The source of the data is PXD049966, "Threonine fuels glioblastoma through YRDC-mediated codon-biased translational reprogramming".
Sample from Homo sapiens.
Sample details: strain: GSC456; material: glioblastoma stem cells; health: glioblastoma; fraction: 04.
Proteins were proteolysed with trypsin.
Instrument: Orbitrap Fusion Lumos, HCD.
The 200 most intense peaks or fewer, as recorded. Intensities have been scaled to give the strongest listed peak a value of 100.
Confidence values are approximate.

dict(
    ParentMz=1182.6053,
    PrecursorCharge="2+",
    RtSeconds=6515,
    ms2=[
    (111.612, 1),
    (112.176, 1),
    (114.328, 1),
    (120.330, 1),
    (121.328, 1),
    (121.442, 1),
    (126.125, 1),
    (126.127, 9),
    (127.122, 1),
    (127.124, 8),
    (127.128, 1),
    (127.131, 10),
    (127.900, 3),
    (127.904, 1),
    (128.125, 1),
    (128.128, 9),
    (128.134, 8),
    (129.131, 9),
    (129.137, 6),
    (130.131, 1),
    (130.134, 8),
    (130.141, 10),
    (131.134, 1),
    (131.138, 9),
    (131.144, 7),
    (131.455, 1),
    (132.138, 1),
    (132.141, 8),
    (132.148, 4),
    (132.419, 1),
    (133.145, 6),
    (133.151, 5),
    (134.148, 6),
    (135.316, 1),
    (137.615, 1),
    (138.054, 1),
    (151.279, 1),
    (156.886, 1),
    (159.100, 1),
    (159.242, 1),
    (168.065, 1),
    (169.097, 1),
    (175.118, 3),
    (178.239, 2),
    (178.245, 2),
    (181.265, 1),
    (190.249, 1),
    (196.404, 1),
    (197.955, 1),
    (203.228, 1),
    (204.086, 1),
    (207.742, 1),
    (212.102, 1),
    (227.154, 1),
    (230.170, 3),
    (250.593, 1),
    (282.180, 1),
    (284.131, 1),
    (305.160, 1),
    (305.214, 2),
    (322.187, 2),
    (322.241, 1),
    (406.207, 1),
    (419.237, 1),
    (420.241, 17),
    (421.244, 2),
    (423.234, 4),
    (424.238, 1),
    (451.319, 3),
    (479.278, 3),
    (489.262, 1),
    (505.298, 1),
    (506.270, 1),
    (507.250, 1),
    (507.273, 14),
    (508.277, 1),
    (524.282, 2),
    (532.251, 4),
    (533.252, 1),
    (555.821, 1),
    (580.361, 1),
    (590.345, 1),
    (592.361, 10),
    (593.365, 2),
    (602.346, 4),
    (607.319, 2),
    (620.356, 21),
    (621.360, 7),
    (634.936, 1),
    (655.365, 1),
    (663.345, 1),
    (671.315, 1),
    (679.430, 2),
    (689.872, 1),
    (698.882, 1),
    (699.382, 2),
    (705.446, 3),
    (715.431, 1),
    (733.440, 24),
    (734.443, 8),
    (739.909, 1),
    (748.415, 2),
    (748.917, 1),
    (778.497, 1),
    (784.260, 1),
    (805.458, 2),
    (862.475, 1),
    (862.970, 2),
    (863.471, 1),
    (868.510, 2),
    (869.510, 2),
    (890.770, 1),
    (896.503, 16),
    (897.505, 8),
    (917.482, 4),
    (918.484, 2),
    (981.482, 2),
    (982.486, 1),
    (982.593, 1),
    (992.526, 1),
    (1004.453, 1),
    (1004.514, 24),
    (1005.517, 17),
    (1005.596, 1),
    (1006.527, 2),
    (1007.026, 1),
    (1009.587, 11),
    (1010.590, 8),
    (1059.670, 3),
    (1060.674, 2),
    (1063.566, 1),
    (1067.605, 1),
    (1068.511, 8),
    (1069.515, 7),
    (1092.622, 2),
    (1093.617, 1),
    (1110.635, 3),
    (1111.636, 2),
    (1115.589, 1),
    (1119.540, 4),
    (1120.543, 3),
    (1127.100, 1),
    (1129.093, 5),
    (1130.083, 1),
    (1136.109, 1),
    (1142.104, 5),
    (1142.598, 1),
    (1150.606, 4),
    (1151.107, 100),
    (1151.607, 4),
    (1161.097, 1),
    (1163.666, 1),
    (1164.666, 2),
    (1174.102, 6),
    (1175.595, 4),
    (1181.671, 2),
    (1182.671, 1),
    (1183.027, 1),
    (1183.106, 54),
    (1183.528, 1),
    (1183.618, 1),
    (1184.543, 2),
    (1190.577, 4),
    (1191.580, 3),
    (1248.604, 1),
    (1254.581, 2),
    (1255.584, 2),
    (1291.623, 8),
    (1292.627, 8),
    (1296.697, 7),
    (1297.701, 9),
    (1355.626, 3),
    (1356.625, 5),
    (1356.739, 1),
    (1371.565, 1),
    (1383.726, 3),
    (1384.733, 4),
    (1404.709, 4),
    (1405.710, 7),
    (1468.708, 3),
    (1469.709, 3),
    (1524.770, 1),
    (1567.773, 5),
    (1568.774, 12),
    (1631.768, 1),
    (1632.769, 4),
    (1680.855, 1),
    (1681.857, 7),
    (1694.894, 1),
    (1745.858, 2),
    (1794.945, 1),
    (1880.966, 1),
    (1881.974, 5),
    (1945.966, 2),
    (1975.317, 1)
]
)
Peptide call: (+304.21)-DSIIYLTADSPNVM(+15.99)TTFR
Probability correct: 0.99
PTMs: a TMTpro tag on the N-terminus and oxidation on M14
Elemental formula: C98[13C]7H167N23[15N]2O34S
Share of listed intensity explained: 62%
Backbone bonds with an ion: 14 of 17
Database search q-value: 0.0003
From protein: tRNA methyltransferase 10 homolog C (TRMT10C, Q7L0Y3)
Position in protein: 285-302
Protein's organism: Homo sapiens
Observed mass: 2363.196 Da
Annotated peaks:
  126.125 tag reporter
  126.127 tag reporter
  127.122 tag reporter
  127.124 tag reporter
  127.128 tag reporter
  127.131 tag reporter
  128.125 tag reporter
  128.128 tag reporter
  128.134 tag reporter
  129.131 tag reporter
  129.137 tag reporter
  130.131 tag reporter
  130.134 tag reporter
  130.141 tag reporter
  131.134 tag reporter
  131.138 tag reporter
  131.144 tag reporter
  132.138 tag reporter
  132.141 tag reporter
  132.148 tag reporter
  133.145 tag reporter
  133.151 tag reporter
  134.148 tag reporter
  175.118 y1
  305.160 y2-NH3
  305.214 intact tag
  322.187 y2
  406.207 y3-NH3
  420.241 b1
  421.244 b1 isotope
  423.234 y3
  424.238 y3 isotope
  479.278 a2
  489.262 b2-H2O
  506.270 y4-H2O
  507.250 y4-NH3
  507.273 b2
  508.277 b2 isotope
  524.282 y4
  592.361 a3
  593.365 a3 isotope
  602.346 b3-H2O
  607.319 y5-CH4SO
  620.356 b3
  621.360 b3 isotope
  671.315 y5
  705.446 a4
  715.431 b4-H2O
  733.440 b4
  734.443 b4 isotope
  868.510 a5
  869.510 a5 isotope
  896.503 b5
  897.505 b5 isotope
  917.482 y8-CH4SO
  918.484 y8-CH4SO isotope
  981.482 y8
  982.486 y8 isotope
  1004.514 y9-CH4SO
  1005.517 y9-CH4SO isotope
  1006.527 y9-CH4SO 2nd isotope
  1009.587 b6
  1010.590 b6 isotope
  1068.511 y9
  1069.515 y9 isotope
  1092.622 b7-H2O
  1093.617 b7-H2O isotope
  1110.635 b7
  1111.636 b7 isotope
  1119.540 y10-CH4SO
  1120.543 y10-CH4SO isotope
  1150.606 precursor-CH4SO^2+
  1163.666 b8-H2O
  1164.666 b8-H2O isotope
  1174.102 precursor-NH3^2+
  1190.577 y11-CH4SO
  1191.580 y11-CH4SO isotope
  1254.581 y11
  1255.584 y11 isotope
  1291.623 y12-CH4SO
  1292.627 y12-CH4SO isotope
  1296.697 b9
  1297.701 b9 isotope
  1355.626 y12
  1383.726 b10
  1384.733 b10 isotope
  1404.709 y13-CH4SO
  1405.710 y13-CH4SO isotope
  1468.708 y13
  1469.709 y13 isotope
  1567.773 y14-CH4SO
  1631.768 y14
  1680.855 y15-CH4SO
  1880.966 y17-CH4SO